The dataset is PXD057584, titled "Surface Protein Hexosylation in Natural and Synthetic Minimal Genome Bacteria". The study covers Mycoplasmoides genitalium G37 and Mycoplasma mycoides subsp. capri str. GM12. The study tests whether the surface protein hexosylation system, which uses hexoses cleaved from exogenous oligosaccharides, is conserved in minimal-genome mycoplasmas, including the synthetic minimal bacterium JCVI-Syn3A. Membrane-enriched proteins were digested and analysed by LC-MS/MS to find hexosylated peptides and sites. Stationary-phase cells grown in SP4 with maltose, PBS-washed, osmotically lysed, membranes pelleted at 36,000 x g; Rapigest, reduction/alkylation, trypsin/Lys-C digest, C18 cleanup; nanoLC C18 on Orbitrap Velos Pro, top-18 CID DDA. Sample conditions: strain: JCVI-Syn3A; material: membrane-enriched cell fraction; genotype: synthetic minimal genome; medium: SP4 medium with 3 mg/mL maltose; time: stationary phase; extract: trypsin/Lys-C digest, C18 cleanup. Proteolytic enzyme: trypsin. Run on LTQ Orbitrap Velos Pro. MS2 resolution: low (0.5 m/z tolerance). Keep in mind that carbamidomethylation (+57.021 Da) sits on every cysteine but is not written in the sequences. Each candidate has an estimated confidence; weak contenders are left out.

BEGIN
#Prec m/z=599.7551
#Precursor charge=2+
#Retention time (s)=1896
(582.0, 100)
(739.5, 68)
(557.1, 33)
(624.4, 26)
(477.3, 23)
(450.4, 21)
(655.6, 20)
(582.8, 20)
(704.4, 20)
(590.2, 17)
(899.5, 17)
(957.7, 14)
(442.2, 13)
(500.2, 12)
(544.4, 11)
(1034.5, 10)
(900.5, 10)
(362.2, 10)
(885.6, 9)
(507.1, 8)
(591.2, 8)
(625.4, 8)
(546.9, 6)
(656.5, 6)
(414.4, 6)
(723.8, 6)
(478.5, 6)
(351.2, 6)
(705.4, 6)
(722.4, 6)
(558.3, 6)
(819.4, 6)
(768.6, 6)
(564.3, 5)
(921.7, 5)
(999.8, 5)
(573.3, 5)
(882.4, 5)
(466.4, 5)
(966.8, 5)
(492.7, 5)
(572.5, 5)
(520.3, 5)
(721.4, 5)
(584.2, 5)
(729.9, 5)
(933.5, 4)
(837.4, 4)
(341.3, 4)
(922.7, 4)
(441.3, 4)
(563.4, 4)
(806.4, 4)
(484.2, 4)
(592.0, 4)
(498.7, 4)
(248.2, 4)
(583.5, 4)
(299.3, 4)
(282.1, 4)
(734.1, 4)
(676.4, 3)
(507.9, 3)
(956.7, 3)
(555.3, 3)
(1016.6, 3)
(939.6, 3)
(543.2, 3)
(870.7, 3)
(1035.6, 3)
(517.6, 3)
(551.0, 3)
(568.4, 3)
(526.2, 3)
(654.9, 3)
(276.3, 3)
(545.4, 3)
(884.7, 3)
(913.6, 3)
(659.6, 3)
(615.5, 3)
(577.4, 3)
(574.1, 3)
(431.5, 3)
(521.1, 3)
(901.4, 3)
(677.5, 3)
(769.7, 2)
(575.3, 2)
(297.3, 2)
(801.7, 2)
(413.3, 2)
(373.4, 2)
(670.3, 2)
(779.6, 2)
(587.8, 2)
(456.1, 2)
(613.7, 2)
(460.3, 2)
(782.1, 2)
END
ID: EGLCDFDNTK - firm, 99%
Molecular formula: C49H75N13O20S
Calculated monoisotopic mass: 1197.4972 Da
Mass error: -1.3 ppm
Matched intensity: 39%
Bonds covered: 6 of 9
Observed mass: 1197.496 Da
Cleavage: one end was not made by the enzyme
Fragment annotation:
m/z 248.2: y2
m/z 282.1: b3-H2O
m/z 362.2: y3
m/z 442.2: b4-H2O
m/z 450.4: y7^2
m/z 477.3: y4
m/z 557.1: b5-H2O
m/z 558.3: b5-H2O iso1
m/z 624.4: y5
m/z 625.4: y5 iso1
m/z 704.4: b6-H2O
m/z 705.4: b6-H2O iso1
m/z 739.5: y6
m/z 819.4: b7-H2O
m/z 837.4: b7
m/z 882.4: y7-NH3
m/z 899.5: y7
m/z 900.5: y7 iso1
m/z 933.5: b8-H2O
m/z 1034.5: b9-H2O
m/z 1035.6: b9-H2O iso1